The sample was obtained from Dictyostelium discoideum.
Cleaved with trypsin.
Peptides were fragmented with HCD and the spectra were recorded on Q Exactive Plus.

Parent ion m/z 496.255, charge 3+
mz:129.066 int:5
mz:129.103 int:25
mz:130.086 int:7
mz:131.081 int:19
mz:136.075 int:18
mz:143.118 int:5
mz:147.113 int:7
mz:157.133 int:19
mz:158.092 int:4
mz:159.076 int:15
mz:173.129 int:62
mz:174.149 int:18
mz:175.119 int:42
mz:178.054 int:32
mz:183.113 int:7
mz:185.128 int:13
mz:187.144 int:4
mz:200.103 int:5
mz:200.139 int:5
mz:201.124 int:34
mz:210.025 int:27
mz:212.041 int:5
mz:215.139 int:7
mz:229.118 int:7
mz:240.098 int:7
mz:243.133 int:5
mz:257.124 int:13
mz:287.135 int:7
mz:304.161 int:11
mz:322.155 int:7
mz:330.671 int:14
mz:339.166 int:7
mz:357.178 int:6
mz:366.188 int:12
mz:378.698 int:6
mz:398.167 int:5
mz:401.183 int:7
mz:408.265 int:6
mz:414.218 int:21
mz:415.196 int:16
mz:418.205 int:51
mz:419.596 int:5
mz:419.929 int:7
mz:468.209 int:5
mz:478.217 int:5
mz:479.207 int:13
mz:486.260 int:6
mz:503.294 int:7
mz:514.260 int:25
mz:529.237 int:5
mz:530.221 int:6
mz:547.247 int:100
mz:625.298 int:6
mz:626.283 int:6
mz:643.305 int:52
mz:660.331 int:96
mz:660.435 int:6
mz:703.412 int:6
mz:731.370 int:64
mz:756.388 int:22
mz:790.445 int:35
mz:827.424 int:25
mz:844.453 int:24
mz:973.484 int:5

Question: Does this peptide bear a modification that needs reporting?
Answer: The answer is no.

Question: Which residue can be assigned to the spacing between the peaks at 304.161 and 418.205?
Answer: The gap comes to 114.044. The residue that fits is asparagine (N), residue mass 114.043.

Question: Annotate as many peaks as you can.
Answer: 547.247: y4+ | 660.331: y5+ | 731.370: y6+ | 643.305: b6+ | 418.205: y3+ | 175.119: y1+ | 201.124: internal VE-CO | 827.424: b8+ | 514.260: b5+ | 844.453: y7+ | 756.388: b7+ | 414.218: y7-NH3++ | 131.081: a2+ | 157.133: internal IA-CO | 415.196: b4+ | 159.076: b2+ | 330.671: y5++ | 185.128: internal IA | 257.124: internal QQ | 366.188: y6++ | 304.161: y2+ | 401.183: y3-NH3+ | 229.118: internal VE | 287.135: b3+ | 215.139: internal EI-CO | 339.166: internal QVE-H2O | 322.155: y5-NH3++ | 626.283: b6-NH3+ | 357.178: internal QVE | 530.221: y4-NH3+ | 625.298: b6-H2O+ | 243.133: internal EI | 200.103: internal AQ | 529.237: y4-H2O+ | 398.167: b4-NH3+ | 158.092: y1-NH3+

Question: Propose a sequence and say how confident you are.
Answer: {"SAQQVEIALENER": "almost certain"}

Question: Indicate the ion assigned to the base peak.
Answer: That peak, m/z 547.247, is y4+: the last 4 residues (ENER), charge 1+.

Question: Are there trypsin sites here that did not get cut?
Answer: Missed sites: 0.

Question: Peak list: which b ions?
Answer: b2, b3, b4, b5, b6, b7 and b8.

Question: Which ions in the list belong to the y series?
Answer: y1, y2, y3, y4, y5, y6 and y7.